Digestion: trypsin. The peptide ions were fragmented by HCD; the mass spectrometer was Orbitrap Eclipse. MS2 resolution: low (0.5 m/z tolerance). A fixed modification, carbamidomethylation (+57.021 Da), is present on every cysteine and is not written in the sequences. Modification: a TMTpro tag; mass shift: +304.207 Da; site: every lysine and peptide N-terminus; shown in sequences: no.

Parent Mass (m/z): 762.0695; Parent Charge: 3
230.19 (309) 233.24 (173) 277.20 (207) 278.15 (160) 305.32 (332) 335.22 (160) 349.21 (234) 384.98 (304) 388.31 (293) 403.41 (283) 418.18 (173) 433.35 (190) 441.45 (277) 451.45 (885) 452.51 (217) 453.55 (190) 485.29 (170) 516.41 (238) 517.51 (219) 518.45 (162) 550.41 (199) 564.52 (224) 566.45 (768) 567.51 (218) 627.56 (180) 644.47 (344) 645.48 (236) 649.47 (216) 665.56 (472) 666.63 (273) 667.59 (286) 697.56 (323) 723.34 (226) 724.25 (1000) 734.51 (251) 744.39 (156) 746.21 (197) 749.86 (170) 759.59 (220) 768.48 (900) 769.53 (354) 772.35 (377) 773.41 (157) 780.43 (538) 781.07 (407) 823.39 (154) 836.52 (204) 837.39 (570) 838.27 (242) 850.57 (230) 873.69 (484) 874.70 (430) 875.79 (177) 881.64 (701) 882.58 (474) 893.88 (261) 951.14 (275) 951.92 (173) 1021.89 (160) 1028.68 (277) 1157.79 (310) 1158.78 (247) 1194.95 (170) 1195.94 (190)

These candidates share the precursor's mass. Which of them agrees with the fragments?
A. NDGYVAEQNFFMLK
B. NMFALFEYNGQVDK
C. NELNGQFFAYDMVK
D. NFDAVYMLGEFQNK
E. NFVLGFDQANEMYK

The answer is NMFALFEYNGQVDK, option B. b and y ions with a match: 3 for A, 11 for B, 2 for C, 3 for D and 4 for E.

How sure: 0.99
Assigned peaks: 451.45 y1; 452.51 y1+i; 550.41 b2; 564.52 y7(2+); 566.45 y2; 567.51 y2+i; 665.56 y3; 697.56 b3; 768.48 b4; 769.53 b4+i; 850.57 y5; 881.64 b5; 882.58 b5+i; 1028.68 b6; 1157.79 b7; 1158.78 b7+i